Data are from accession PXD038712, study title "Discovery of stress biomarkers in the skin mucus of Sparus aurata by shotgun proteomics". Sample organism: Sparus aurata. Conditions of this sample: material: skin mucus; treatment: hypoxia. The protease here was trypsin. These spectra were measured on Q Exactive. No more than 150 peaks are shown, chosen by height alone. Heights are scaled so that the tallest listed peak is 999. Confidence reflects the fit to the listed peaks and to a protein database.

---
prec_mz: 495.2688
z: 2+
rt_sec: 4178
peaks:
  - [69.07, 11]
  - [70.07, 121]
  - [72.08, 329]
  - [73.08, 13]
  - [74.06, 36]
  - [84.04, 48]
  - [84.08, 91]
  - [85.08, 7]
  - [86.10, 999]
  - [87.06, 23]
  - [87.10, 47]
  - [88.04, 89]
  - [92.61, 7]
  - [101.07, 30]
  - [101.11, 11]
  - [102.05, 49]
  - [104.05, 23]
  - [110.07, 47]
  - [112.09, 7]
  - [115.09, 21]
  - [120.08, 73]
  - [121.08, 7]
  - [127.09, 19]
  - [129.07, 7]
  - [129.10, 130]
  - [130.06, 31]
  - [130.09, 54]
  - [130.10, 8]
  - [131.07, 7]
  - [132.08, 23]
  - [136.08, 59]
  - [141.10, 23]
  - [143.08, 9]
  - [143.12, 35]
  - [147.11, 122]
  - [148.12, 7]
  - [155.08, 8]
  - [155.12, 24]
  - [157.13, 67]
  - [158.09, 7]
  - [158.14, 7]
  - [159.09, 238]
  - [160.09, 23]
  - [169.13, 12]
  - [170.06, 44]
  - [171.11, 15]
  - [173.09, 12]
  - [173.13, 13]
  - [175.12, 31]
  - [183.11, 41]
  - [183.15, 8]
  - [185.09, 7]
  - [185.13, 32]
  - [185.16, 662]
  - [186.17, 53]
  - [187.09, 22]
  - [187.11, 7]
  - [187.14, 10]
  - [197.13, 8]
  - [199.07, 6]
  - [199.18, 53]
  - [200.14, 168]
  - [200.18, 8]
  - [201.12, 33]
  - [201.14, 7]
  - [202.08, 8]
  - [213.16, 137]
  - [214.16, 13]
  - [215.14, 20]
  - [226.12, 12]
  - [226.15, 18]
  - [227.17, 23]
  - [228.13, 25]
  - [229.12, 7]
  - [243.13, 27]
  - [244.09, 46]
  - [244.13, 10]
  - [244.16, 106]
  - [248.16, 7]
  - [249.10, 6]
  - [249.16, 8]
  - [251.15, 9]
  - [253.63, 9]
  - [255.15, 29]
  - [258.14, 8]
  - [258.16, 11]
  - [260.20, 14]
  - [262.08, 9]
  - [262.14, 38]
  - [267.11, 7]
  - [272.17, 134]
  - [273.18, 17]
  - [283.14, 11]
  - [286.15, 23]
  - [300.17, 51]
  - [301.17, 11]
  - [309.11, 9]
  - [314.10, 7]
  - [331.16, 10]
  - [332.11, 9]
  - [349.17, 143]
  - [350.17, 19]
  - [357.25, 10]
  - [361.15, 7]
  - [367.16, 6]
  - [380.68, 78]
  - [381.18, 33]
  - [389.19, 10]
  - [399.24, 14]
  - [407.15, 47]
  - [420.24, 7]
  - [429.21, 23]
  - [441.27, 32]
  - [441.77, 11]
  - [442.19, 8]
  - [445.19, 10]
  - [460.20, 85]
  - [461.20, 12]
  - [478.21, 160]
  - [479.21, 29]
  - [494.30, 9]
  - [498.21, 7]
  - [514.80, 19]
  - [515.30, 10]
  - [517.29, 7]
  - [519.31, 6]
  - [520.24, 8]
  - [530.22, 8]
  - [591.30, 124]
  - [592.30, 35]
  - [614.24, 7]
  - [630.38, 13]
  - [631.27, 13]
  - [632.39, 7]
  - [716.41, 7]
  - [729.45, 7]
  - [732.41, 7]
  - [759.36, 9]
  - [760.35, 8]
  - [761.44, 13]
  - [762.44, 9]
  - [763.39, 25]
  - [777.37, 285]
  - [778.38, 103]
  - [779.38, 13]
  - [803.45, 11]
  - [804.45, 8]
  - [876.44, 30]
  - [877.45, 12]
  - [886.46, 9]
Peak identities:
- 147.11: y1 +K
- 262.14: y2 +D
- 349.17: y3 +S
- 478.21: y4 +E
- 591.30: y5 +I
- 777.37: y6 +W
- 389.19: y6^2
- 876.44: y7 +V
- 213.16: b2 +LV
- 399.24: b3 +W
- 129.10: y1-H2O
- 130.09: y1-NH3
- 244.13: y2-H2O
- 331.16: y3-H2O
- 460.20: y4-H2O
- 759.36: y6-H2O
- 760.35: y6-NH3
- 380.68: y6-NH3^2
- 185.16: a2
- 215.14: IE-CO internal
- 243.13: IE internal
- 258.16: VW-CO internal
- 272.17: WI-CO internal
- 286.15: VW internal
- 300.17: WI internal
- 314.10: ESD-H2O internal
- 332.11: ESD internal
- 429.21: WIE internal
- 445.19: IESD internal
- 72.08: imm V
- 84.04: imm E-H2O
- 84.08: imm K-NH3
- 86.10: imm L/I
- 88.04: imm D
- 101.11: imm K
- 102.05: imm E
- 159.09: imm W
- 73.08: imm V M+1
- 85.08: imm K-NH3 M+1
- 87.10: imm L/I M+1
- 130.10: y1-H2O M+1
- 148.12: y1 M+1
- 160.09: imm W M+1
- 186.17: a2 M+1
- 214.16: b2 M+1
- 273.18: WI-CO internal M+1
- 301.17: WI internal M+1
- 350.17: y3 M+1
- 381.18: y6-NH3^2 M+1
- 461.20: y4-H2O M+1
- 479.21: y4 M+1
- 592.30: y5 M+1
- 778.38: y6 M+1
- 779.38: y6 M+2
- 877.45: y7 M+1
Leading candidate: LVWIESDK (99%)
Formula: C46H72N10O14
Calculated mass: 988.5229 Da
Mass error: +0.1 ppm
Explained intensity: 70%
Cleavages seen: 7 of 7
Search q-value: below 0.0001
Neutral mass: 988.523 Da